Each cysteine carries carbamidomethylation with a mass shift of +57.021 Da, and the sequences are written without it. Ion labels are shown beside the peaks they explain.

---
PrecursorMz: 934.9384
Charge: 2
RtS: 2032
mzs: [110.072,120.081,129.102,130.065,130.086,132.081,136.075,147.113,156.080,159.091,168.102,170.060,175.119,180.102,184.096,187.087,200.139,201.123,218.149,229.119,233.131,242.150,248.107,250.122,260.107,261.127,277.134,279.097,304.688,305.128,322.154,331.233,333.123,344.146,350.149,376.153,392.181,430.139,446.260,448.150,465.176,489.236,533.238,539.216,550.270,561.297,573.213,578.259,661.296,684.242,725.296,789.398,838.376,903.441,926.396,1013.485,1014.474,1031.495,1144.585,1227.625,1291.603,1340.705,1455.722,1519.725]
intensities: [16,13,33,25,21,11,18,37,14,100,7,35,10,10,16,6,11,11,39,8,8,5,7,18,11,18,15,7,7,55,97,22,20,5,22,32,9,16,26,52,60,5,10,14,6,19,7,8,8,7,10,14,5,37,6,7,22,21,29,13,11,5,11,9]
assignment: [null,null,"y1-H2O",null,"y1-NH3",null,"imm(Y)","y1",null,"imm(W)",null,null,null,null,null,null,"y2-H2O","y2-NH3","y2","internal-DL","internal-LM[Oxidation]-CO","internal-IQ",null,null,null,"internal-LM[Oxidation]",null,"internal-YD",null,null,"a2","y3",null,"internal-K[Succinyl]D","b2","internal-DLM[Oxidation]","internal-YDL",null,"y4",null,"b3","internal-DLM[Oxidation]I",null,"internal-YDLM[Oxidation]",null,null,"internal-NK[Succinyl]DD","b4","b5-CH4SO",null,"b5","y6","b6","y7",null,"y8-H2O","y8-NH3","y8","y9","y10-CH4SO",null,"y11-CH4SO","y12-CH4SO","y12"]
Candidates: {"WYDLM[Oxidation]IQNK[Succinyl]DDLAK": "high"}
Modifications: oxidation on M5 and succinylation on K9
Precursor error: -2.1 ppm
Bond coverage: 11 of 13
Protein: Succinate-semialdehyde dehydrogenase, mitochondrial (Aldh5a1, Q8BWF0)
Precursor neutral mass: 1867.862 Da
Order not fixed by the main ion series: W1-Y2, K9-D10

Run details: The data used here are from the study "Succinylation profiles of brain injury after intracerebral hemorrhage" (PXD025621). The sample was obtained from Mus musculus. Conditions of this sample: strain: C57BL/6; material: brain tissue; treatment: sham (saline injection); time: 3 days after surgery; extract: succinyllysine-enriched peptides. For digestion, trypsin was used. Instrument and fragmentation method: Q Exactive HF, HCD.